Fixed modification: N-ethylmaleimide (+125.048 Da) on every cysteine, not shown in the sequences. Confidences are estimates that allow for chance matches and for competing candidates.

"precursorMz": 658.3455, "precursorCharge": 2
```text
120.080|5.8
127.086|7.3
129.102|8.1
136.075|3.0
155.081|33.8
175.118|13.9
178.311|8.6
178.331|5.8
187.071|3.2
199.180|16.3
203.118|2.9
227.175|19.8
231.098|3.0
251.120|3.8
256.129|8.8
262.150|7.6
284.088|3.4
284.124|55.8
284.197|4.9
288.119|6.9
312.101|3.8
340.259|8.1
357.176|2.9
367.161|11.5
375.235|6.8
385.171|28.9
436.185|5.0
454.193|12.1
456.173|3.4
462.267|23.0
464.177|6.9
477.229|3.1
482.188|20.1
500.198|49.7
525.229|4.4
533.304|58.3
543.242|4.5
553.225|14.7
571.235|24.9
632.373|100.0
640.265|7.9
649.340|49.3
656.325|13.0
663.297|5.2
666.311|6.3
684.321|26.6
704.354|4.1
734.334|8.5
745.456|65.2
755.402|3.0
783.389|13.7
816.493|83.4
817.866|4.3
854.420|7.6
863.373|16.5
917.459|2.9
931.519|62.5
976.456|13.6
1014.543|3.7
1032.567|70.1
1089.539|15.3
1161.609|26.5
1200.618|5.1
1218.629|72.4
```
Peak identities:
| m/z | ion |
|---|---|
| 127.09 | a2 |
| 155.08 | b2 |
| 175.12 | y1 |
| 187.07 | int GE |
| 231.10 | int ET |
| 256.13 | a3 |
| 262.15 | y2 |
| 284.12 | b3 |
| 284.20 | int AIV |
| 288.12 | int GET |
| 357.18 | a4 |
| 367.16 | b4-H2O |
| 375.24 | y3 |
| 385.17 | b4 |
| 462.27 | y4 |
| 482.19 | b5-H2O |
| 500.20 | b5 |
| 533.30 | y5 |
| 543.24 | a6 |
| 553.23 | b6-H2O |
| 571.24 | b6 |
| 632.37 | y6 |
| 649.34 | prec-H2O^2+ |
| 656.33 | a7 |
| 666.31 | b7-H2O |
| 684.32 | b7 |
| 745.46 | y7 |
| 783.39 | b8 |
| 816.49 | y8 |
| 854.42 | b9 |
| 931.52 | y9 |
| 1032.57 | y10 |
| 1161.61 | y11 |
| 1200.62 | y12-H2O |
| 1218.63 | y12 |
Call: PGETDAIVASLSR
Match confidence: 0.99
Also possible: n/a
Modifications: none
Molecular formula: C55H94N16O21
Theoretical neutral mass: 1314.6779 Da
Precursor error: -1.1 ppm
Bond coverage: 12 of 12
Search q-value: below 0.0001
Order not shown by the fragments: none

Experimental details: Species in the dataset: Yarrowia lipolytica and Rhodotorula toruloides. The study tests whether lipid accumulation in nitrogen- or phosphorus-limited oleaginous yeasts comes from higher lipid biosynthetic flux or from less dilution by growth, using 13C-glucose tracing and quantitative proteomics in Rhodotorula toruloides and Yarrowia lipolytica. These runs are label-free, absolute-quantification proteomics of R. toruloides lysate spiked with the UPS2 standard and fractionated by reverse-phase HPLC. The protease here was trypsin. Fragmentation type: HCD.